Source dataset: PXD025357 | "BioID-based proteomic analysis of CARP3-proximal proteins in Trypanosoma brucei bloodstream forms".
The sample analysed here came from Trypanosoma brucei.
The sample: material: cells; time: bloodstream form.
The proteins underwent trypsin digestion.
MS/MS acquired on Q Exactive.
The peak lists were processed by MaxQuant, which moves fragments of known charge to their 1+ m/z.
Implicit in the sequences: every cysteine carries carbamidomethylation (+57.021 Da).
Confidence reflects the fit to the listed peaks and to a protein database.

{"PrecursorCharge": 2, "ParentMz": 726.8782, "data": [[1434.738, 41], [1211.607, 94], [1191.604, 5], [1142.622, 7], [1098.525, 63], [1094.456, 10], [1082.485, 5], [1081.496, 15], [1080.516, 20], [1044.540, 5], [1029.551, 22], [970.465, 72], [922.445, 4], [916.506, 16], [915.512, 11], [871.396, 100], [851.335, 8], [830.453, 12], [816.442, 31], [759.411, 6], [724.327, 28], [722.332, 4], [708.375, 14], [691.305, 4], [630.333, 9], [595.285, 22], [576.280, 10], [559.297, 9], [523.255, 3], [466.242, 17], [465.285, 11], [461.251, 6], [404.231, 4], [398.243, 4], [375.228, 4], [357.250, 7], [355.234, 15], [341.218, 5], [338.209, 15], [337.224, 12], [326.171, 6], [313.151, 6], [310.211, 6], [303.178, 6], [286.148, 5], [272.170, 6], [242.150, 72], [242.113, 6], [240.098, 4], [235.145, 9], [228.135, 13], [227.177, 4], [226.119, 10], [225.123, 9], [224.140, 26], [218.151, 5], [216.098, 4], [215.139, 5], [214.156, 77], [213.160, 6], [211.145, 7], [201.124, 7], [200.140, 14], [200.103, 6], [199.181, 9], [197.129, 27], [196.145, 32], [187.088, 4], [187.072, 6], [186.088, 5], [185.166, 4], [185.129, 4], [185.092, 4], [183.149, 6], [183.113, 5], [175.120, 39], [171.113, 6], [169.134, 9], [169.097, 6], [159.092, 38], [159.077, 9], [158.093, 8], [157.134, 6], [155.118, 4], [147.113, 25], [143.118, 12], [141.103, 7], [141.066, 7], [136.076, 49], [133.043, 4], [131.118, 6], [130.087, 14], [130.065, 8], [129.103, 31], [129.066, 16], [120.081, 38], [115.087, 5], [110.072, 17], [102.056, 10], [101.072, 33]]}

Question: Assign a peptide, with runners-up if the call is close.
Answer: QIIQVFEEYQR
Certainty: 99%
Also possible: none

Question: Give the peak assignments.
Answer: {"101.072": "a_1", "102.056": "immonium E", "120.081": "immonium F", "136.076": "immonium Y", "158.093": "y_1-NH3", "175.120": "y_1", "199.181": "int II-CO", "200.140": "int QV-CO", "214.156": "a_2", "224.140": "b_2-H2O", "225.123": "b_2-NH3", "227.177": "int II", "228.135": "int QV", "242.150": "b_2", "286.148": "y_2-NH3", "303.178": "y_2", "337.224": "b_3-H2O", "338.209": "b_3-NH3", "341.218": "int IQV", "355.234": "b_3", "465.285": "b_4-H2O", "466.242": "y_3", "595.285": "y_4", "724.327": "y_5", "871.396": "y_6", "970.465": "y_7", "1080.516": "y_8-H2O", "1081.496": "y_8-NH3", "1098.525": "y_8", "1211.607": "y_9"}

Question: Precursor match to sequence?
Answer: Against the calculated m/z of 726.8777, the error is +0.7 ppm.

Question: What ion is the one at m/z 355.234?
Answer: Peak at m/z 355.234, assigned b_3: the first 3 residues (QII), charge 1+.

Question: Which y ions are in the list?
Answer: y1, y2, y3, y4, y5, y6, y7, y8 and y9.

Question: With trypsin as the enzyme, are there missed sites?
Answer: No missed sites.